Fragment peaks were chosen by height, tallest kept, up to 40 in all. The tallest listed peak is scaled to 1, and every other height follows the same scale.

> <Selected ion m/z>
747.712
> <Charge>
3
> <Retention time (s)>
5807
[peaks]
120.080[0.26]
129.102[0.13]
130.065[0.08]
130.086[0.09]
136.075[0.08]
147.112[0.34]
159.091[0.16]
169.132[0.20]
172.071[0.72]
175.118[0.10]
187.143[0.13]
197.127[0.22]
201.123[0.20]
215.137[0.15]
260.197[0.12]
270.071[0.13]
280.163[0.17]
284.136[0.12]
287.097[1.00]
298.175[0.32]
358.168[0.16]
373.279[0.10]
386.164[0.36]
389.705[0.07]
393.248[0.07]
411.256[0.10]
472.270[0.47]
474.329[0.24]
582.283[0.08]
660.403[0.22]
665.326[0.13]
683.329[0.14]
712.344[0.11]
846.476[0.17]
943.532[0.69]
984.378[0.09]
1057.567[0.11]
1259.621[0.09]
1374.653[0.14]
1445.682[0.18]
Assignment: NGDVPVTIADDSNPWWTLLK (confident, 99%)
Modified residues: none; Chemical formula: C102H153N25O32; Matched intensity: 90%; Neutral mass: 2240.114 Da; Order taken from the database: N1-G2, P5-V6, D11-S12
Explained peaks:
147.112  y1+
260.197  y2+
373.279  y3+
187.143  y3++
474.329  y4+
660.403  y5+
846.476  y6+
943.532  y7+
472.270  y7++
1057.567  y8+
1259.621  y10+
1374.653  y11+
1445.682  y12+
172.071  b2+
287.097  b3+
386.164  b4+
582.283  b6+
683.329  b7+
129.102  y1-H2O+
130.086  y1-NH3+
270.071  b3-NH3+
665.326  b7-H2O+
358.168  a4+
169.132  internal-VP-CO
197.127  internal-VP
201.123  internal-VT
215.137  internal-TI
280.163  internal-PVT-H2O
284.136  internal-PW
298.175  internal-PVT
411.256  internal-PVTI
159.091  W immonium

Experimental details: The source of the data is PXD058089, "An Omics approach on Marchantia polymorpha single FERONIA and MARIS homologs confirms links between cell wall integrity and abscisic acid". The analysed material came from Marchantia polymorpha. Recorded for this sample: run type: fraction series; material: thallus with rhizoids; pooled conditions: Tak-1, Tak-2, Mpfer-1, Mpmri-1; extract: strong cation exchange fractionation; fraction: SCX fraction 6. Digestion: trypsin. Spectra from Q Exactive Plus, fragmentation method HCD.